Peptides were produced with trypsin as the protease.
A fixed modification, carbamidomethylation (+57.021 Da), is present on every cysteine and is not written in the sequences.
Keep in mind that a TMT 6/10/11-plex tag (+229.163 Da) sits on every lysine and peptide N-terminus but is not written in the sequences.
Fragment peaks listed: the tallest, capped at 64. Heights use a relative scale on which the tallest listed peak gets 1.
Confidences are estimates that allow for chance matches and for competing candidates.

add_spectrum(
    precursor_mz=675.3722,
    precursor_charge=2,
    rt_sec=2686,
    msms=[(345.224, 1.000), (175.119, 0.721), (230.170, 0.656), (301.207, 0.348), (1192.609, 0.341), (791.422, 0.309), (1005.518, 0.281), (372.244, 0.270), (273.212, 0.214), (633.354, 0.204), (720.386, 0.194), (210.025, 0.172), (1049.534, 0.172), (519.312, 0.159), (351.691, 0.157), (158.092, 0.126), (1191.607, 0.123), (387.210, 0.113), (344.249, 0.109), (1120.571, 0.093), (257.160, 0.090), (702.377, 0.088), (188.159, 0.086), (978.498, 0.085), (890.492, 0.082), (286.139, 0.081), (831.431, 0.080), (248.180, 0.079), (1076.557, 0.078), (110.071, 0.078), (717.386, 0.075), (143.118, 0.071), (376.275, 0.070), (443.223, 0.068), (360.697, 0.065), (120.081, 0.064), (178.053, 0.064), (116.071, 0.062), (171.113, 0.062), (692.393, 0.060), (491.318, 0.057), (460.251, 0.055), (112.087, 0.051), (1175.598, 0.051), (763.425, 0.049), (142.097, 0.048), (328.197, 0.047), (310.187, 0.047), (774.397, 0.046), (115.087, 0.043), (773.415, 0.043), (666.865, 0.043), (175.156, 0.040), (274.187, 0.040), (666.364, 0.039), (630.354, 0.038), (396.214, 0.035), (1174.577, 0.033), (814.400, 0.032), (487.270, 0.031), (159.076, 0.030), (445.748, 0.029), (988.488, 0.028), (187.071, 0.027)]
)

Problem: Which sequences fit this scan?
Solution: AAFNSAVDAVR (very high, 99%)

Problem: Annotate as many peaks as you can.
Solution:
* 345.224 = y3
* 175.119 = y1
* 230.170 = whole tag
* 301.207 = b1
* 791.422 = b6
* 1005.518 = b8
* 372.244 = b2
* 273.212 = a1
* 633.354 = b4
* 720.386 = b5
* 1049.534 = y10
* 519.312 = b3
* 158.092 = y1-NH3
* 344.249 = a2
* 257.160 = y2-NH3
* 702.377 = b5-H2O
* 978.498 = y9
* 890.492 = b7
* 286.139 = internal AVD
* 831.431 = y8
* 1076.557 = b9
* 717.386 = y7
* 143.118 = internal AV-CO
* 443.223 = y4-NH3
* 120.081 = Imm-F
* 171.113 = internal AV
* 692.393 = a5
* 491.318 = a3
* 460.251 = y4
* 112.087 = Imm-R-NH3
* 763.425 = a6
* 328.197 = y3-NH3
* 774.397 = b6-NH3
* 773.415 = b6-H2O
* 666.865 = p-H2O++ isotope
* 274.187 = y2
* 666.364 = p-H2O++
* 630.354 = y6
* 814.400 = y8-NH3
* 159.076 = internal SA
* 988.488 = b8-NH3
* 187.071 = internal DA

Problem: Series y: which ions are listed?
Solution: y1, y2, y3, y4, y6, y7, y8, y9 and y10.

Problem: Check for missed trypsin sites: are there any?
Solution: No missed cleavages.

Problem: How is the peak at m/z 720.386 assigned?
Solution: Ion b5 is the peak at m/z 720.386: the first 5 residues (AAFNS), charge 1+.